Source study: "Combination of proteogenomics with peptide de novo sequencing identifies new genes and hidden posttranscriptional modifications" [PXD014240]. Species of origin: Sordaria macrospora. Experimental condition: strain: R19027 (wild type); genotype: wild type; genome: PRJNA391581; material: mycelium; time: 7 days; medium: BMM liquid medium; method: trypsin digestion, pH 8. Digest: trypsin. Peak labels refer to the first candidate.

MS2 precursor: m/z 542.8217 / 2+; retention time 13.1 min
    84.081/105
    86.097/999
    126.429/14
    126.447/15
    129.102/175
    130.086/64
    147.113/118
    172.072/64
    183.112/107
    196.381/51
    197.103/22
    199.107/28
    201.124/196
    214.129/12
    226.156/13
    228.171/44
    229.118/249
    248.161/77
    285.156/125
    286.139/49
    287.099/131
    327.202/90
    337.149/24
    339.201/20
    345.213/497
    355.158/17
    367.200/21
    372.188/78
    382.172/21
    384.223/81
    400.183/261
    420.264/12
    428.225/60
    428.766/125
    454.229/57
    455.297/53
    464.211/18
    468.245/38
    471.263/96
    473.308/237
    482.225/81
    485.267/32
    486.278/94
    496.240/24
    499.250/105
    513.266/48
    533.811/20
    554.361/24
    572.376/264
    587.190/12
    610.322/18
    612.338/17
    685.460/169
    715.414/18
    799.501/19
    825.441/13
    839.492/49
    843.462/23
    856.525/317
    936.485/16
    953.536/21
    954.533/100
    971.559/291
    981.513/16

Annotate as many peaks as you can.
imm. K-NH3 84.08
imm. L/I 86.10
y1-H2O+ 129.10
y1-NH3+ 130.09
y1+ 147.11
internal GN 172.07
internal PT 199.11
a2+ 201.12
internal KP 226.16
internal VK 228.17
b2+ 229.12
y2+ 248.16
internal GNL 285.16
b3+ 286.14
internal DGN 287.10
y3-H2O+ 327.20
y3+ 345.21
a4+ 372.19
b4-H2O+ 382.17
internal GNLV 384.22
b4+ 400.18
y8++ 428.77
y4-H2O+ 455.30
y4+ 473.31
y9++ 486.28
b5-NH3+ 496.24
b5+ 513.27
p-H2O++ 533.81
y5-H2O+ 554.36
y5+ 572.38
b6+ 612.34
y6+ 685.46
y7+ 799.50
y8-NH3+ 839.49
y8+ 856.53
y9-H2O+ 953.54
y9-NH3+ 954.53
y9+ 971.56

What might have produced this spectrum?
IDGNLVKPTK (very high)

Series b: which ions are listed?
b2, b3, b4, b5 and b6.

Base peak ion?
m/z: 86.097 | Ion: imm. L/I | Description: the immonium ion of leucine or isoleucine

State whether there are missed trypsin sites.
It has none.

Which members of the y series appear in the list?
y1, y2, y3, y4, y5, y6, y7, y8 and y9.